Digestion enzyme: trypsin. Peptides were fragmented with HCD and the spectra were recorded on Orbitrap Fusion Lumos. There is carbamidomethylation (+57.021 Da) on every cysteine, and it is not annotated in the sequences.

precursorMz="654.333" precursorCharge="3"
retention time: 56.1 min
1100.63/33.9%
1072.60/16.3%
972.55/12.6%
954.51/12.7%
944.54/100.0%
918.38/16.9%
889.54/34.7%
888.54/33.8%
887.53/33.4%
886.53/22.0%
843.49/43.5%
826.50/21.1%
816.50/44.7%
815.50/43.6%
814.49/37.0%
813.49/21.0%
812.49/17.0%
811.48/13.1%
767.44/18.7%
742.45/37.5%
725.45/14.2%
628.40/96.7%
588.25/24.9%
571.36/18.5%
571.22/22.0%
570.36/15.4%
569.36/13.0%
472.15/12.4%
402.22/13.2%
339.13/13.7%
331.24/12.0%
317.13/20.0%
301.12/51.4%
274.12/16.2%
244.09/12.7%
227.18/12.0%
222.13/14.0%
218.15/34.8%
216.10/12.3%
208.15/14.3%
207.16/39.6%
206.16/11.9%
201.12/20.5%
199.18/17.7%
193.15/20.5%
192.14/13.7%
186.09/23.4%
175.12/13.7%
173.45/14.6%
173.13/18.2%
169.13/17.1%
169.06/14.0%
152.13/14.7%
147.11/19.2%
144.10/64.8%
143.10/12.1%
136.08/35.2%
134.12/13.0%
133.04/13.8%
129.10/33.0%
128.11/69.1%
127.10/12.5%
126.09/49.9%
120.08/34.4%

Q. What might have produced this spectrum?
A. ANDMGVICGVTTNPSLIAK
Assignment confidence: 99%
Runners-up: nothing close

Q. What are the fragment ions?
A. y1-18 129.10, immonium C(cam) 133.04, y1 147.11, b2-17 169.06, b2 186.09, y2-17 201.12, y2 218.15, b3 301.12, int. CGV 317.13, y3 331.24, b5-17 472.15, b6-17 571.22, b6 588.25, y6 628.40, y7 742.45, y8 843.49, b9 918.38, y9 944.54, y11 1100.63

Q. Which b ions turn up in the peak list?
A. b2, b3, b6 and b9.

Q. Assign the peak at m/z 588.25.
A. m/z 588.25 is due to b6, that is, the first 6 residues (ANDMGV), charge 1+.